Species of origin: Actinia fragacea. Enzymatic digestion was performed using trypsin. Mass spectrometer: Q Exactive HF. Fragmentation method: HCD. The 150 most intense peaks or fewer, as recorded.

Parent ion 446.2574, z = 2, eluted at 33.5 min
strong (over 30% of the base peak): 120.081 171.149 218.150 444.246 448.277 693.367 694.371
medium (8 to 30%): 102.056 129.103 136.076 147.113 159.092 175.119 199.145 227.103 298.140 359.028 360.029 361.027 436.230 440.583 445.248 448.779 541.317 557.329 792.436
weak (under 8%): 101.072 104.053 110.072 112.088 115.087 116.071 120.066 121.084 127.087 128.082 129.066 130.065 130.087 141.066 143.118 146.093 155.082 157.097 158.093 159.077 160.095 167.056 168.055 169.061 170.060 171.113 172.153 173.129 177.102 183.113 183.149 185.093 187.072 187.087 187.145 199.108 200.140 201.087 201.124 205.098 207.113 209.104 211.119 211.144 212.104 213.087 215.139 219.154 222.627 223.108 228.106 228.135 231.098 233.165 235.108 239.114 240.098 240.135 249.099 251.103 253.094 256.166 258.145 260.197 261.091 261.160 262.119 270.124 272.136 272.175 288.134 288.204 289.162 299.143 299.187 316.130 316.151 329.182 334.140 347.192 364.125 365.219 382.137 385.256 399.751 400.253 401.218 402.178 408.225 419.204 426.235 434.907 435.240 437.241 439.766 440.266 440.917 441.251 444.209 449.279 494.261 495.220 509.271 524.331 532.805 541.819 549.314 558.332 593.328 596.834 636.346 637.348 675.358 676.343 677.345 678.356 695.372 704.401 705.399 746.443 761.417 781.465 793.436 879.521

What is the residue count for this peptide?
The peptide has 8 residues.

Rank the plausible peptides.
1. VVGSLFNR | 99%

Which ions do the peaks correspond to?
immonium R-17 = 112.088 | immonium F = 120.081 | immonium F iso1 = 121.084 | y1-17 = 158.093 | a2 = 171.149 | a2 iso1 = 172.153 | y1 = 175.119 | b2 = 199.145 | int. GSL-18 = 240.135 | b3 = 256.166 | int. GSL = 258.145 | y2-17 = 272.136 | y2 = 289.162 | y3-17 = 419.204 | y3 = 436.230 | y4 = 549.314 | y5 = 636.346 | y5 iso1 = 637.348 | y6-18 = 675.358 | y6-17 = 676.343 | y6-17 iso1 = 677.345 | y6 = 693.367 | y6 iso1 = 694.371 | y6 iso2 = 695.372 | y7 = 792.436 | y7 iso1 = 793.436

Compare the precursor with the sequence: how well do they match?
Calculation gives m/z 446.2560, hence an error of +3.2 ppm.

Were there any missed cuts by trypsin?
No site was missed.

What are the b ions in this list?
b2 and b3.

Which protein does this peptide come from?
Testin-like isoform X1 (LOC116301239, A0A6P8IH80, Actinia tenebrosa), residues 76 to 83.